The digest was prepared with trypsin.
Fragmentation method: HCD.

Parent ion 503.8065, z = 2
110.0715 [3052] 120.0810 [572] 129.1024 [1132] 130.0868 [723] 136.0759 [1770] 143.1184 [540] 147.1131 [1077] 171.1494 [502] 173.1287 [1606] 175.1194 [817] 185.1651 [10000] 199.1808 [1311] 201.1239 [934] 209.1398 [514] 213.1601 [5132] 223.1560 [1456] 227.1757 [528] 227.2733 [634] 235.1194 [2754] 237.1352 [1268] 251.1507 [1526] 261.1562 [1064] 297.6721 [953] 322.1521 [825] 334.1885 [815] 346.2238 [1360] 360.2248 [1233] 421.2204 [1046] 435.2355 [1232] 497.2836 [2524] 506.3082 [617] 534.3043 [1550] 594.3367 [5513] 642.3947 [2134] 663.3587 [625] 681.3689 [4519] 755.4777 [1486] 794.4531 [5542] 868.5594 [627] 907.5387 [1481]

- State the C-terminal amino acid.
  K, lysine.

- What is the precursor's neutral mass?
  Computed: 1005.598 Da. Method: (m/z − 1.00728) × 2.

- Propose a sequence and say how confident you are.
  - VLISPHVNK, 99%

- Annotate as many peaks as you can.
  imm H 110.0715; y1-H2O 129.1024; y1-NH3 130.0868; y1 147.1131; int. IS-CO 173.1287; a2 185.1651; int. LI-CO 199.1808; int. IS 201.1239; int. HV-CO 209.1398; b2 213.1601; int. LI 227.1757; int. PH 235.1194; int. HV 237.1352; y2 261.1562; y5^2 297.6721; int. SPH 322.1521; int. PHV 334.1885; y3 360.2248; int. SPHV 421.2204; int. ISPH 435.2355; y4 497.2836; y5 594.3367; y6-H2O 663.3587; y6 681.3689; y7 794.4531; y8 907.5387

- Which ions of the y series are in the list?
  y1, y2, y3, y4, y5, y6, y7 and y8.

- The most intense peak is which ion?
  That peak, m/z 185.1651, is a2: the first 2 residues (VL), charge 1+, minus CO.

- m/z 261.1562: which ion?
  The signal at m/z 261.1562 corresponds to y2, namely the last 2 residues (NK), charge 1+.

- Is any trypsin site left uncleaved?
  No missed sites.